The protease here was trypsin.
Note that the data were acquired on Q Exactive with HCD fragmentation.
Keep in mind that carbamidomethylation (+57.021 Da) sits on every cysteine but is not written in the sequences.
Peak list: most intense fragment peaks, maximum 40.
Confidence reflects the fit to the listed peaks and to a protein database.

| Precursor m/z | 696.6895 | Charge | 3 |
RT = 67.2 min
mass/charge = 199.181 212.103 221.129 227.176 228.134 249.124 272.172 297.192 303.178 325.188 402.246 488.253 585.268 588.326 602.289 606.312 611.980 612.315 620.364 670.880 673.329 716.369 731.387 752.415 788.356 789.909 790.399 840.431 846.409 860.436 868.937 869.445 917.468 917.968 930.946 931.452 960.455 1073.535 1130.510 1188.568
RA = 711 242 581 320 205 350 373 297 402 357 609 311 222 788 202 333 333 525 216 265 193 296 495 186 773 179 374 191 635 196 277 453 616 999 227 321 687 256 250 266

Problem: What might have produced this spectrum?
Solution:
  IIPGGIYDADLNDE[Methyl]WVQR (90%)

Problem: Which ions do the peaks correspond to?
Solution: 588.326 is y4 | 199.181 is a2 | 960.455 is y7 | 846.409 is y6 | 402.246 is y3 | 731.387 is y5 | 303.178 is y2 | 325.188 is internal-IPGG | 227.176 is b2 | 488.253 is internal-PGGIY | 1188.568 is y9 | 1073.535 is y8 | 212.103 is internal-PGG | 228.134 is internal-GGI